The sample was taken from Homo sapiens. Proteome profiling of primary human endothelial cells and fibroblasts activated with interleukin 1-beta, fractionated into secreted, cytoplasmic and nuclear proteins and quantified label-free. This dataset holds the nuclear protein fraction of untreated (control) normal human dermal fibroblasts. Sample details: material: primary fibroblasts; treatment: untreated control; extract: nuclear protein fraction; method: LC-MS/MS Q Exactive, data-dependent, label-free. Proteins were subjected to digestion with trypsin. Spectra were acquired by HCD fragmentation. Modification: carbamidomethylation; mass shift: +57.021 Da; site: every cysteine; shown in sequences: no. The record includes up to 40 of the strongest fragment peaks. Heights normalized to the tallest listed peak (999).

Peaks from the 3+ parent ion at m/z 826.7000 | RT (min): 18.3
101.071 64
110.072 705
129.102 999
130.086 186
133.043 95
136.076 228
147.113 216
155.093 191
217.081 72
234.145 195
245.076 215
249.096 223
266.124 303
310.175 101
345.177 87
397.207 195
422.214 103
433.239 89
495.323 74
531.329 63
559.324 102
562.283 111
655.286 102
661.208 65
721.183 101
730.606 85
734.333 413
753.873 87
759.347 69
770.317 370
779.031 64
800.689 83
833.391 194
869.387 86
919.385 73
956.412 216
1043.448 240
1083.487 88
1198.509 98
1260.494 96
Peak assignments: 147.113 [y1 +K], 310.175 [y2 +Y], 397.207 [y3 +S], 655.286 [y5 +EE], 770.317 [y6 +D], 869.387 [y7 +V], 956.412 [y8 +S], 1043.448 [y9 +S], 1260.494 [y11 +GC], 559.324 [b5], 129.102 [y1-H2O], 130.086 [y1-NH3], 495.323 [b5-CH4SO], 531.329 [a5], 345.177 [KSE internal], 133.043 [immonium C(cam)], 136.076 [immonium Y]
First choice: KLM(+15.99)GIKSEDEAGCSSVDEESYK (confidence 90%)
PTMs: oxidation on M3
Elemental formula: C101H164N26O42S2
Share of listed intensity explained: 48%
Cleavages seen: 10 of 21
Protein: Arginine/serine-rich coiled-coil protein 2 (RSRC2, Q7L4I2)
Taxon: Homo sapiens
Stretches of unproven order: K1-I5, K6-A11, G12-C13